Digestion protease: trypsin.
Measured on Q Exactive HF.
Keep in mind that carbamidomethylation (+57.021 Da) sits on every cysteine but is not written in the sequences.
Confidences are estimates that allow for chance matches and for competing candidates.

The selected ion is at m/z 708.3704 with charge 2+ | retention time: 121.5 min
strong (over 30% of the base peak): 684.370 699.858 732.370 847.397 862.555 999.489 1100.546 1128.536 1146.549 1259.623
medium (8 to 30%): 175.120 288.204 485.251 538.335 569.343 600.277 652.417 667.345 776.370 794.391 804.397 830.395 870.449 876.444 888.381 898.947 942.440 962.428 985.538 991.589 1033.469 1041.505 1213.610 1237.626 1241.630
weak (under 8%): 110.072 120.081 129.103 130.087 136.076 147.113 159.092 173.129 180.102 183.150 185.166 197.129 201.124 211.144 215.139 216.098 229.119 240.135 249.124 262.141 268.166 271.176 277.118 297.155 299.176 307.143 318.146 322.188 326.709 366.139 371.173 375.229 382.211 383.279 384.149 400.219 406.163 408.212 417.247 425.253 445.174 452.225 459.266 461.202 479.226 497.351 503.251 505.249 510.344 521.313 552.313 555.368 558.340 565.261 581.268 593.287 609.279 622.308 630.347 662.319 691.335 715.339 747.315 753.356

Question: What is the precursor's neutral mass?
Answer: 1414.726 Da; that is (m/z − 1.00728) times 2.

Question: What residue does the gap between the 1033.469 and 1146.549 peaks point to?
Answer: Observed difference: 113.080. Matching residue: leucine or isoleucine (L/I). Residue mass: 113.084.

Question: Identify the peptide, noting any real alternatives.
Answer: RLLADDWEELR (almost certain)

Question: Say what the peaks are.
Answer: b9 (1128.54), precursor-NH3 2+ (699.86), y5 (732.37), b6 (684.37), y10 (1259.62), y6 (847.40), b8 (999.49), a9 (1100.55), y9 (1146.55), y8 (1033.47), b7 (870.45), b5 (569.34), b10 (1241.63), y2 (288.20), y7 (962.43), y1 (175.12), b6-NH3 (667.35), b5-NH3 (552.31), y5-NH3 (715.34), y3 (417.25), y2-NH3 (271.18), y9-NH3 2+ (565.26), immonium W (159.09), y3-NH3 (400.22), internal WEE (445.17), b3 (383.28)